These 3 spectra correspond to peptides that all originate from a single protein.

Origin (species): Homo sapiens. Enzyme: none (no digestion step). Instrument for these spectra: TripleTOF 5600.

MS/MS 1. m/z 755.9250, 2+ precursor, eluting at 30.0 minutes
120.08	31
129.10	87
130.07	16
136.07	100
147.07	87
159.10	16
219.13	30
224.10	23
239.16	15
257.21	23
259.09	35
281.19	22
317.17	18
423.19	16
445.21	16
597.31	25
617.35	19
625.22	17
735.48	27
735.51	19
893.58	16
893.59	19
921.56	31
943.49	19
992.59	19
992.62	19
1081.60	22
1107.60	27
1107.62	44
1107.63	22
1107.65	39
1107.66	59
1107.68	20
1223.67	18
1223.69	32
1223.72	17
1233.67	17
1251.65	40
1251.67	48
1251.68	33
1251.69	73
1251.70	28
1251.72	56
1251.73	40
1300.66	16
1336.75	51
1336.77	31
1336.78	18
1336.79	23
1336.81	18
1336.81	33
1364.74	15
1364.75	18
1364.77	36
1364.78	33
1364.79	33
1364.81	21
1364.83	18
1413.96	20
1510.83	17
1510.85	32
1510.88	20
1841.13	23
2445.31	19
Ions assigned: 147.07 is y1 +Q | 735.48 is b7 | 921.56 is b8 +W | 992.59 is b9 +A | 1107.63 is b10 +D | 1251.68 is b12 +SG | 1364.77 is b13 +I | 1233.67 is b12-H2O | 1223.67 is a12 | 1336.77 is a13 | 1510.83 is p
Putative peptide: LPAIRALWADSGIQ
Probability: 99%

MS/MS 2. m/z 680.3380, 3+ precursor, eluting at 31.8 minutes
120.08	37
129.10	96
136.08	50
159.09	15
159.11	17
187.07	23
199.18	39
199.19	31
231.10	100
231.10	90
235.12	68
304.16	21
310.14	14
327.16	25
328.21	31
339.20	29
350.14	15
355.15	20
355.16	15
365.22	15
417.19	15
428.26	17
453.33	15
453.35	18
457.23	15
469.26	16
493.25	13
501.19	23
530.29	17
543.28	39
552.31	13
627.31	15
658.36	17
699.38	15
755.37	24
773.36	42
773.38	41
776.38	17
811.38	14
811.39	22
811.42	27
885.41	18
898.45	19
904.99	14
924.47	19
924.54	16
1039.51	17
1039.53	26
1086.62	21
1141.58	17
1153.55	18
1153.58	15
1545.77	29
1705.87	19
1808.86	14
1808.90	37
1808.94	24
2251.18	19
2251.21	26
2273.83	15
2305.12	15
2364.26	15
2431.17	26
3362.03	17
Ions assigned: 231.10 is y2 +PD | 658.36 is y6 | 773.36 is y7 +D | 187.07 is b2 +GE | 811.39 is b7 | 924.47 is b8 +L | 1039.51 is b9 +D | 1153.55 is b10 +N | 755.37 is b13^2+ +LDK | 1808.90 is b16 +LGE | 904.99 is b16^2+ | 355.16 is b4-H2O | 120.08 is immonium F | 136.08 is immonium Y
Putative peptide: GESVKYFLDNLDKLGEPD
Probability: 99%

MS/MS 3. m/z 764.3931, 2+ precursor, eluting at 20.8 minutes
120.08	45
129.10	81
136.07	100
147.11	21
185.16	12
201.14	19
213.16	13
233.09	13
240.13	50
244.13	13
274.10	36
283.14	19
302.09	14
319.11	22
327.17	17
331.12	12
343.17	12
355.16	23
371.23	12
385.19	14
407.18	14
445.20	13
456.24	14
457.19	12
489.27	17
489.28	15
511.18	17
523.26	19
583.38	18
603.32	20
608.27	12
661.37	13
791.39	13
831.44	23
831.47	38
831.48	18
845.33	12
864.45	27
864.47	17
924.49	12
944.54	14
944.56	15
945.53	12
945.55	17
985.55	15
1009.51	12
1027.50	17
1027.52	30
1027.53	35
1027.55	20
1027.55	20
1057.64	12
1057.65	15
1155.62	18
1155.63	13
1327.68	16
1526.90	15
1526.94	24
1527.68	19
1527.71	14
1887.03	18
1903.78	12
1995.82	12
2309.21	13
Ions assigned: 147.11 is y1 +K | 489.27 is y4 +NLD | 864.45 is y7 +FLD | 1027.50 is y8 +Y | 1155.62 is y9 +K | 274.10 is b3 +GES | 924.49 is b8 | 129.10 is y1-H2O | 244.13 is y2-H2O | 1009.51 is y8-H2O | 355.16 is b4-H2O | 456.24 is LDNL internal | 136.07 is immonium Y
Putative peptide: GESVKYFLDNLDK
Probability: 99%

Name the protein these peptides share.
Guanine nucleotide-binding protein subunit alpha-13 (GNA13, Q14344).

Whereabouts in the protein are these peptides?
LPAIRALWADSGIQ (146-159), GESVKYFLDNLDK (171-183), GESVKYFLDNLDKLGEPD (171-188).

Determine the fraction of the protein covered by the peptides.
Coverage = 32/377 residues = 8%.